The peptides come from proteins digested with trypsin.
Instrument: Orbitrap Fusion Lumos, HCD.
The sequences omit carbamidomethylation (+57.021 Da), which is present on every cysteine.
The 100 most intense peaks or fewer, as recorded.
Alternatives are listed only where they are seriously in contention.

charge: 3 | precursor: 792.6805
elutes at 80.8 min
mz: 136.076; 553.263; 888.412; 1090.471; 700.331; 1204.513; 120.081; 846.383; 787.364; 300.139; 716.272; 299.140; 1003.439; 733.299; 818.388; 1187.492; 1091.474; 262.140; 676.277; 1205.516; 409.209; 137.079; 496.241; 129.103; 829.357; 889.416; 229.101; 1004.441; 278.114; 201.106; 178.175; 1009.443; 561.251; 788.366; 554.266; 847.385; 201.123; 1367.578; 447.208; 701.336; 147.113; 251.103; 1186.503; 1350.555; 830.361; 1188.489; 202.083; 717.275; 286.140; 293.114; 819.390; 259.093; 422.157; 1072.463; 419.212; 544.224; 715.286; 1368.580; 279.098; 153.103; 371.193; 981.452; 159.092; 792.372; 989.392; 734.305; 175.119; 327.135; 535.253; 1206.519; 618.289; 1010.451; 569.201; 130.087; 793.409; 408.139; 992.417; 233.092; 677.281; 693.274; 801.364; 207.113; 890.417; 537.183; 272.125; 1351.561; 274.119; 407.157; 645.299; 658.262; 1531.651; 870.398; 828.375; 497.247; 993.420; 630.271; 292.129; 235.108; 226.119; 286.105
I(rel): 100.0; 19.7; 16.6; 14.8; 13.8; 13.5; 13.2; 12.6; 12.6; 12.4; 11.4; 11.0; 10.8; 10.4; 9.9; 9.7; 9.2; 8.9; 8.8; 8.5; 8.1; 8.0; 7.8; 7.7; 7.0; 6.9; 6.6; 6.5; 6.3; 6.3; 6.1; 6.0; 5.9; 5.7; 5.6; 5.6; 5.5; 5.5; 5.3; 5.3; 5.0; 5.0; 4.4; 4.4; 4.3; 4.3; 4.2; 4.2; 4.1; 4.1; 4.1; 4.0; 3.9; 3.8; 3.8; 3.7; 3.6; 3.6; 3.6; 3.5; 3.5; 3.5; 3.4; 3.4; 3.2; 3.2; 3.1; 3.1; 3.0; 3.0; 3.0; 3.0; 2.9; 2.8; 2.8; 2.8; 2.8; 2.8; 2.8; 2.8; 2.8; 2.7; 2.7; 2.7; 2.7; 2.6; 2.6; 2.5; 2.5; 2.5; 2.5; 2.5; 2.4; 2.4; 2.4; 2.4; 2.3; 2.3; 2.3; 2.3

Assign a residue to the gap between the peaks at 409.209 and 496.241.
gap=87.032; residue=serine (S); residue mass=87.032

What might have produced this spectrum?
PMAFNDGIYYNSDTSFGSFDK (very high)

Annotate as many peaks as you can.
immonium F = 120.081 | y1-H2O = 129.103 | y1-NH3 = 130.087 | immonium Y = 136.076 | immonium Y iso1 = 137.079 | y1 = 147.113 | a2 = 201.106 | internal-NS = 202.083 | internal-SF-CO = 207.113 | b2 = 229.101 | internal-SF = 235.108 | y2 = 262.140 | internal-SFG-H2O = 274.119 | internal-YN = 278.114 | internal-DGI = 286.140 | internal-SFG = 292.129 | internal-YY-CO = 299.140 | b3 = 300.139 | internal-YY = 327.135 | internal-GSFD = 407.157 | y3 = 409.209 | a4 = 419.212 | b4 = 447.208 | y4 = 496.241 | y4 iso1 = 497.247 | y5-H2O = 535.253 | b5-NH3 = 544.224 | y5 = 553.263 | internal-IYYN = 554.266 | b5 = 561.251 | b6-H2O = 658.262 | b6 = 676.277 | b6 iso1 = 677.281 | y6 = 700.331 | y6 iso1 = 701.336 | b7-H2O = 715.286 | b7-NH3 = 716.272 | b7-NH3 iso1 = 717.275 | b7 = 733.299 | b7 iso1 = 734.305 | y7 = 787.364 | y7 iso1 = 788.366 | a8 = 818.388 | a8 iso1 = 819.390 | b8-H2O = 828.375 | b8-NH3 = 829.357 | b8-NH3 iso1 = 830.361 | b8 = 846.383 | b8 iso1 = 847.385 | y8-H2O = 870.398 | y8 = 888.412 | y8 iso1 = 889.416 | y8 iso2 = 890.417 | a9 = 981.452 | b9-NH3 = 992.417 | b9-NH3 iso1 = 993.420 | y9 = 1003.439 | y9 iso1 = 1004.441 | b9 = 1009.443 | b9 iso1 = 1010.451 | y10-H2O = 1072.463 | y10 = 1090.471 | y10 iso1 = 1091.474 | y11-H2O = 1186.503 | y11-NH3 = 1187.492 | y11-NH3 iso1 = 1188.489 | y11 = 1204.513 | y11 iso1 = 1205.516 | y11 iso2 = 1206.519 | y12-NH3 = 1350.555 | y12-NH3 iso1 = 1351.561 | y12 = 1367.578 | y12 iso1 = 1368.580

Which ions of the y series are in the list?
y1, y2, y3, y4, y5, y6, y7, y8, y9, y10, y11 and y12.

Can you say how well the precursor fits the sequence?
The m/z calculates to 792.6757, so the error is +6.1 ppm.